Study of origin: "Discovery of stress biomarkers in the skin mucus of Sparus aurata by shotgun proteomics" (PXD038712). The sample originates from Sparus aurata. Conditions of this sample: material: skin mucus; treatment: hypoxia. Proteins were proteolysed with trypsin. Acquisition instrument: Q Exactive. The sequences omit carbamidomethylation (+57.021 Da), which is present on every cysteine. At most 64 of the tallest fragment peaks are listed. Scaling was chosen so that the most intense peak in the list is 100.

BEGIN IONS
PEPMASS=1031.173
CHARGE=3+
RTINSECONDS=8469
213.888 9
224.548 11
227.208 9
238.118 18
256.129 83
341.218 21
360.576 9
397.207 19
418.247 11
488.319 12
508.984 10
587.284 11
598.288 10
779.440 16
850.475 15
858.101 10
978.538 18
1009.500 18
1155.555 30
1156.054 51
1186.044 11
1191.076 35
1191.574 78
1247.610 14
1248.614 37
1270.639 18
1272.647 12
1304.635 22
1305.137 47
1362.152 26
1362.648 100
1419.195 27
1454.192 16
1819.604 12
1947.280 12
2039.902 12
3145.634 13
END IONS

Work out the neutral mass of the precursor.
Mass (neutral) 3090.497 Da, computed as (m/z − 1.00728) × 3.

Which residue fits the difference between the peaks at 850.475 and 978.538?
Spacing 128.063 -> glutamine (Q), residue mass 128.059.

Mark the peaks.
| m/z | ion |
|---|---|
| 488.32 | y4+ |
| 779.44 | y6+ +YQ |
| 850.48 | y7+ +A |
| 978.54 | y8+ +Q |
| 1270.64 | y10+ +YE |
| 1009.50 | y16++ |
| 1155.56 | y18++ +YE |
| 1191.08 | y19++ +A |
| 1247.61 | y20++ +L |
| 1304.64 | y21++ +N |
| 1362.15 | y22++ +D |
| 256.13 | b3+ +SPA |
| 598.29 | b6+ +IDN |
| 238.12 | b3-H2O+ |
| 397.21 | int. PAID |
| 1156.05 | y18++ isotope |
| 1191.57 | y19++ isotope |
| 1305.14 | y21++ isotope |

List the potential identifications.
- SPAIDNLAYEYEREGLYEQAYQLLSR, 0.99

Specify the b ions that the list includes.
b3 and b6.

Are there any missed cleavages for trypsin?
No cut occurred after R13, so the count is 1.